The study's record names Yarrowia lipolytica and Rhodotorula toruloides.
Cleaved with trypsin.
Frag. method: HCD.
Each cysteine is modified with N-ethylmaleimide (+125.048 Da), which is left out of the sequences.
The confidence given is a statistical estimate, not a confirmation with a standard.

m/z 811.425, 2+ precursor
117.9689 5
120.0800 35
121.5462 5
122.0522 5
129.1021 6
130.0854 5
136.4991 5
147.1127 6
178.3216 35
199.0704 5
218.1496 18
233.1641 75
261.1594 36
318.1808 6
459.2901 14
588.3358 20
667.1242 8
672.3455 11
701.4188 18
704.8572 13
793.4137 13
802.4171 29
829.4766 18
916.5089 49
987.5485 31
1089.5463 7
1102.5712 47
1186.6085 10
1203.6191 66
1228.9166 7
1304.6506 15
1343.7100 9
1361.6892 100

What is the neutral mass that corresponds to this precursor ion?
It comes to 1620.835 Da, via (m/z − 1.00728) × 2.

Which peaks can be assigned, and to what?
y13 = 1361.69, a2 = 233.16, y11 = 1203.62, y8 = 916.51, y10 = 1102.57, b2 = 261.16, imm. F = 120.08, y9 = 987.55, precursor-H2O^2 = 802.42, y5 = 588.34, y2 = 218.15, y6 = 701.42, y7 = 829.48, y4 = 459.29, y13-H2O^2 = 672.35, b3 = 318.18, y1 = 147.11, y1-H2O = 129.10, y1-NH3 = 130.09

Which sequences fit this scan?
1) FLGTTDASQLEQLAK - 99%

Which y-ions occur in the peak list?
y1, y2, y4, y5, y6, y7, y8, y9, y10, y11 and y13.

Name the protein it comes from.
Eukaryotic translation initiation factor 3 subunit K (RHTO0S_32e00144g, A0A061BIA0, Rhodotorula toruloides), residues 214 to 228 (other genes whose proteins hold it: 1).

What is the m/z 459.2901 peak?
The ion y4 accounts for m/z 459.2901: the last 4 residues (QLAK), charge 1+.